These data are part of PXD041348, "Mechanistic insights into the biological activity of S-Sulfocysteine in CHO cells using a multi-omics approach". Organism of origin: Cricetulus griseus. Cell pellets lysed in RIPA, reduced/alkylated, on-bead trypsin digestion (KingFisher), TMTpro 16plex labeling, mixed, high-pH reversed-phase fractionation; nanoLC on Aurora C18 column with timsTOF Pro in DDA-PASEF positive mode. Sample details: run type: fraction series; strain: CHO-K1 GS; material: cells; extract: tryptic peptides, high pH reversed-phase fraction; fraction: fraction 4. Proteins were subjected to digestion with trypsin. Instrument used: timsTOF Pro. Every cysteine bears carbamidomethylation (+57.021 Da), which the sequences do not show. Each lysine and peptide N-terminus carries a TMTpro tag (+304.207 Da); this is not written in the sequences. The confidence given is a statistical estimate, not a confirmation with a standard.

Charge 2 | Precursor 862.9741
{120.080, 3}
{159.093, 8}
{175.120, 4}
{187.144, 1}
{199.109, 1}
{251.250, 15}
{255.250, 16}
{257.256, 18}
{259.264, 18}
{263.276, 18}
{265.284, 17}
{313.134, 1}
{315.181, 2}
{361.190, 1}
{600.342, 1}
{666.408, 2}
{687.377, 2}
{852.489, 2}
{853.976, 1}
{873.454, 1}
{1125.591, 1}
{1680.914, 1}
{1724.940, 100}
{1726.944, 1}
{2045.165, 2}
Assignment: FTLWWSPTINR (90%)
Modified residues: only the fixed ones
Elemental formula: C77[13C]7H122N18[15N]2O19
Theoretical neutral mass: 1723.9371 Da
Error: -2.0 ppm
Matched intensity: 53%
Bond coverage: 5 of 10
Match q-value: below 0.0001
Neutral mass: 1723.934 Da
Stretches of unproven order: F1-L3, P7-N10
Assignments:
{120.080, 3} <imm. F>
{159.093, 8} <imm. W>
{175.120, 4} <y1+>
{187.144, 1} <unassigned>
{199.109, 1} <unassigned>
{251.250, 15} <unassigned>
{255.250, 16} <unassigned>
{257.256, 18} <unassigned>
{259.264, 18} <unassigned>
{263.276, 18} <unassigned>
{265.284, 17} <unassigned>
{313.134, 1} <unassigned>
{315.181, 2} <unassigned>
{361.190, 1} <unassigned>
{600.342, 1} <y5+>
{666.408, 2} <b3+>
{687.377, 2} <y6+>
{852.489, 2} <b4+>
{853.976, 1} <p-H2O++>
{873.454, 1} <y7+>
{1125.591, 1} <b6+>
{1680.914, 1} <unassigned>
{1724.940, 100} <p+>
{1726.944, 1} <unassigned>
{2045.165, 2} <unassigned>